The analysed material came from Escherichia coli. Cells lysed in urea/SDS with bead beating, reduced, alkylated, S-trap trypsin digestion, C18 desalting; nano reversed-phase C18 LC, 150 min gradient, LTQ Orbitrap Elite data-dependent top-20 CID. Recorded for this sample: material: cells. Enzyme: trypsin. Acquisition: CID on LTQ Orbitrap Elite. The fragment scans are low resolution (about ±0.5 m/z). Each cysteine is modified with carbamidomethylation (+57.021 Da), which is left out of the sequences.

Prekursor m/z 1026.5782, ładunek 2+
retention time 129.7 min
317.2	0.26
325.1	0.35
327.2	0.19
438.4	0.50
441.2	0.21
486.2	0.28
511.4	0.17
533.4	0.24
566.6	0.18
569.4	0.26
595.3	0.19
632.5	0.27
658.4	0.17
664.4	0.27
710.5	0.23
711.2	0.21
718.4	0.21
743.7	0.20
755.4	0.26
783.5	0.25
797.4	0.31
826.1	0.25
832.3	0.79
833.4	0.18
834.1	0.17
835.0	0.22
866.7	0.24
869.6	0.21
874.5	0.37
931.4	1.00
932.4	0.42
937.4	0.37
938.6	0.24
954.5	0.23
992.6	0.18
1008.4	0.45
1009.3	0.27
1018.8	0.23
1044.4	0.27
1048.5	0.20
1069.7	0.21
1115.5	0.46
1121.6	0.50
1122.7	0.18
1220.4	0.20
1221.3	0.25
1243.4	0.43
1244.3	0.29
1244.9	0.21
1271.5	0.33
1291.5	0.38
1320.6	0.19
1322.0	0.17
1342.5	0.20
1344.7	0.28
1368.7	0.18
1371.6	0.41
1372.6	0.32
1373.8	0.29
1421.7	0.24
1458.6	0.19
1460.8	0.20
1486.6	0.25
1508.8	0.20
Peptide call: [+26.0157]-ALNLQDKQAIVAEVSEVAK 85% / something unlisted 15%
Precursor mass error: +7.6 ppm | Intensity explained: 53% | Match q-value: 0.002 | Protein match: Large ribosomal subunit protein uL10 (rplJ, P0A7J5) | Protein positions: 2-20 | Order not fixed by the main ion series: A1-N3, S15-E16, V17-K19
Ion assignments:
- y9, 931.4
- y8, 832.3
- b4, 438.4
- b10, 1121.6
- y11, 1115.5
- b9, 1008.4
- y12, 1243.4
- y9 M+1, 932.4
- y13, 1371.6
- b12, 1291.5
- b8, 937.4
- b3, 325.1
- y13 M+1, 1372.6
- y12 M+1, 1244.3
- b9 M+1, 1009.3
- y6, 632.5
- b6-NH3, 664.4
- y10, 1044.4
- y3, 317.2
- y14, 1486.6
- y5, 533.4
- b8 M+1, 938.6
- y14++, 743.7
- b11, 1220.4
- b10 M+1, 1122.7
- y8 M+1, 833.4